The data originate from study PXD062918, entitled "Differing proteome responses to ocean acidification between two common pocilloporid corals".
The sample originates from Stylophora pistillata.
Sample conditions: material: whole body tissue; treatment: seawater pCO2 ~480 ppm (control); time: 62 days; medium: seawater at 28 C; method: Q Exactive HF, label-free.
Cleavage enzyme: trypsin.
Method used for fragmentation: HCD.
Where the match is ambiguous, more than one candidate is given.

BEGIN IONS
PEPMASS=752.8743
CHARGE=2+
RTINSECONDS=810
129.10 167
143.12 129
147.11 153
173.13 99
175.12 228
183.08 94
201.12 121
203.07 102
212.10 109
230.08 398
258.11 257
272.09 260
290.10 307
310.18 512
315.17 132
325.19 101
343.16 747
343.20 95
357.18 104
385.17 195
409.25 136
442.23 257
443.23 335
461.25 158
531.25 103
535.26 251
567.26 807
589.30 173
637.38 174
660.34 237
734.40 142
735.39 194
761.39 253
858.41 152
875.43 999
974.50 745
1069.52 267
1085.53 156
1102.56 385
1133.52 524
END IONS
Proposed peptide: SDSLQVNTAQSQAR
How sure: very high
Lower-ranked matches: none found
Mods: none | Intensity explained: 48% | Measured neutral mass: 1503.734 Da | Stretches of unproven order: S1-D2, S11-A13
Peaks accounted for: int(SL-CO) (173.13), y1 (175.12), int(SL) (201.12), b2 (203.07), b3-H2O (272.09), b3 (290.10), int(VNT) (315.17), b4-H2O (385.17), y4-H2O (443.23), y4 (461.25), b5 (531.25), y5 (589.30), y6 (660.34), y7 (761.39), y8-NH3 (858.41), y8 (875.43), y9 (974.50), y10-NH3 (1085.53), y10 (1102.56)